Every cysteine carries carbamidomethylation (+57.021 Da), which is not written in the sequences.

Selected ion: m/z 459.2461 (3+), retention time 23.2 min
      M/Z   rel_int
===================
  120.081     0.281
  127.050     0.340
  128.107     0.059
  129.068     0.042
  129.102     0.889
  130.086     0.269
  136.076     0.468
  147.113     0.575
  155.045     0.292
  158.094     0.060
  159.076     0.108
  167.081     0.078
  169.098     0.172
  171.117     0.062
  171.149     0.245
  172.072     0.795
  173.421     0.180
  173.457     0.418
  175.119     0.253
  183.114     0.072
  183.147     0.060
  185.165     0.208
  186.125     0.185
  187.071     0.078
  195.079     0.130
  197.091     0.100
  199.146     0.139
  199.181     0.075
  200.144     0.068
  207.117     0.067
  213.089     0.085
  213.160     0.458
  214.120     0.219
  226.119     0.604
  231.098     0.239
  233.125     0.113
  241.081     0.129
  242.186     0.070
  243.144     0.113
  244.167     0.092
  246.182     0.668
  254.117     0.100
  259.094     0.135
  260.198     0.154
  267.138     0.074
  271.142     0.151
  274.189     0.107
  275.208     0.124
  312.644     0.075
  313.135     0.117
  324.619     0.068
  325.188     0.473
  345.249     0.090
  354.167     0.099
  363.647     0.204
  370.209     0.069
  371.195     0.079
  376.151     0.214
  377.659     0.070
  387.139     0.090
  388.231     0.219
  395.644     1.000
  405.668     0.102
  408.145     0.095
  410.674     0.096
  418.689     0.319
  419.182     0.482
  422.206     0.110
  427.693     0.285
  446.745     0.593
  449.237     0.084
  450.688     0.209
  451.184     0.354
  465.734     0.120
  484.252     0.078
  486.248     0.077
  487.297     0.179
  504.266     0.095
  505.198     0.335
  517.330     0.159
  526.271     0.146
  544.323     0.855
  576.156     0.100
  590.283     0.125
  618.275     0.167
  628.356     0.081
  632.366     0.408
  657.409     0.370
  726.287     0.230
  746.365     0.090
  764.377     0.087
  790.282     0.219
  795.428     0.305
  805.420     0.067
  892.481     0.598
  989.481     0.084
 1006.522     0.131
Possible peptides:
1. GNVVNPYDEIKK: 99%
Mods: none
Elemental formula: C61H98N16O20
Cleavages seen: 9 of 11
Protein match: Methionine--tRNA ligase (metG, Q8RE57)
Protein's organism: Fusobacterium nucleatum
Neutral mass: 1374.716 Da
Order not shown by the fragments: G1-N2, E9-I10
Assigned peaks: y1-H2O 129.102, y1-NH3 130.086, immonium Y 136.076, y1 147.113, b2-NH3 155.045, b2 172.072, a3 243.144, b3-NH3 254.117, b3 271.142, y2 275.208, b4 370.209, internal-PYD 376.151, y7^2 446.745, b5 484.252, y4 517.330, internal-PYDEI 618.275, y5 632.366, y6 795.428, y7 892.481, y8-NH3 989.481, y8 1006.522

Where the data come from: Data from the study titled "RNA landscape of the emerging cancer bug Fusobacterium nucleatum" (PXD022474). Species: Fusobacterium nucleatum subsp. nucleatum ATCC 23726. Conditions of this sample: strain: ATCC 23726. The peptides come from proteins digested with trypsin. Note that the data were acquired on Orbitrap Fusion with HCD fragmentation.